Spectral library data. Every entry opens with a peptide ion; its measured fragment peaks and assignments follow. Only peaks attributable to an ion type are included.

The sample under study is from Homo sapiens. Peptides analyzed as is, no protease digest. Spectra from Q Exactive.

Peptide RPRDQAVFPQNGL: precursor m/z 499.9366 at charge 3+
132.10 : 7 [y1]; 189.12 : 5 [y2]; 508.26 : 2 [b4-NH3]; 511.25 : 2 [y5-NH3]; 525.29 : 4 [b4]; 795.46 : 6 [a7]; 806.43 : 2 [b7-NH3]; 823.47 : 25 [b7]
942.53 : 18 [a8]; 953.49 : 2 [b8-NH3]; 970.52 : 100 [b8]; 1067.59 : 12 [b9]; 1167.64 : 20 [a10]; 1195.63 : 58 [b10]; 1281.68 : 6 [a11]; 1309.67 : 16 [b11]
1338.70 : 3 [a12]; 1349.69 : 8 [b12-NH3]; 1366.69 : 24 [b12]
P(correct): 99%

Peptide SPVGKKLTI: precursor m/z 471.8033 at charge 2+
132.10 : 4 [y1]; 157.10 : 15 [a2]; 169.13 : 4 [internal PV-CO]; 185.09 : 15 [b2]; 186.12 : 2 [internal GK]; 197.13 : 2 [internal PV]; 215.14 : 2 [y2-H2O]; 233.15 : 7 [y2]
266.15 : 3 [b3-H2O]; 284.16 : 4 [b3]; 314.22 : 2 [internal GKK]; 413.29 : 2 [internal VGKK]; 427.30 : 5 [internal GKKL]; 469.28 : 2 [b5]; 474.33 : 4 [y4]; 510.34 : 2 [internal PVGKK]
597.37 : 3 [b6]; 602.43 : 3 [y5]; 641.44 : 5 [y6-H2O]; 659.45 : 33 [y6]; 692.44 : 4 [b7-H2O]; 710.46 : 7 [b7]; 740.50 : 4 [y7-H2O]; 758.51 : 31 [y7]
793.49 : 5 [b8-H2O]; 811.50 : 12 [b8]; 837.55 : 4 [y8-H2O]; 855.57 : 42 [y8]; 942.60 : 100 [precursor]
P(correct): 99%